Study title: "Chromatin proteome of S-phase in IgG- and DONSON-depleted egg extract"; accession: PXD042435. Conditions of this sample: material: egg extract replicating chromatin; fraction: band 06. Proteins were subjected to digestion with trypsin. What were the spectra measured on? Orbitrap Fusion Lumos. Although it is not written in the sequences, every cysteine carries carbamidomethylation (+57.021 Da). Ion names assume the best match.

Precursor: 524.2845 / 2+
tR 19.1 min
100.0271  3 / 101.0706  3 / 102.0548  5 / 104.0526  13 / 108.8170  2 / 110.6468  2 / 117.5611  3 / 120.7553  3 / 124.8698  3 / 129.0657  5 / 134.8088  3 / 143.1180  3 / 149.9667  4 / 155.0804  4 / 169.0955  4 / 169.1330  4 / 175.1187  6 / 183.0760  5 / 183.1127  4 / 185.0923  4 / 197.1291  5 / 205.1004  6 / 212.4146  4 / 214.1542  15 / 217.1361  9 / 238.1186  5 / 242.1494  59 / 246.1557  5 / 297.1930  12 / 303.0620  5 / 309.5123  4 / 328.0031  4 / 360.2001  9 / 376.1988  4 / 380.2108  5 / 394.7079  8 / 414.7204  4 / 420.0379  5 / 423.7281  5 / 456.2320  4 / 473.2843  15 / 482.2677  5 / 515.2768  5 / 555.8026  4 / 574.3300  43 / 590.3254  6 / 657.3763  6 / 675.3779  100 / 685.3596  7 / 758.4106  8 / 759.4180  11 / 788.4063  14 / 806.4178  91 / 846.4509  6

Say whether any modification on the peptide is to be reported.
No, nothing to report.

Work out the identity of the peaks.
{"y1+": 175.1187, "y2+": 246.1557, "y3+": 360.2001, "y4+": 473.2843, "y5+": 574.3300, "y6+": 675.3779, "y7+": 806.4178, "b2+": 129.0657, "b3+": 242.1494, "y7-H2O+": 788.4063, "y7-H2O++": 394.7079, "b5-H2O+": 456.2320, "a2+": 101.0706, "a3+": 214.1542, "precursor-H2O++": 515.2768, "M immonium": 104.0526}

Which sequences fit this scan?
AGIMTTLNAR 0.99

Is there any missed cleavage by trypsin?
None present.

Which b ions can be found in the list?
b2 and b3.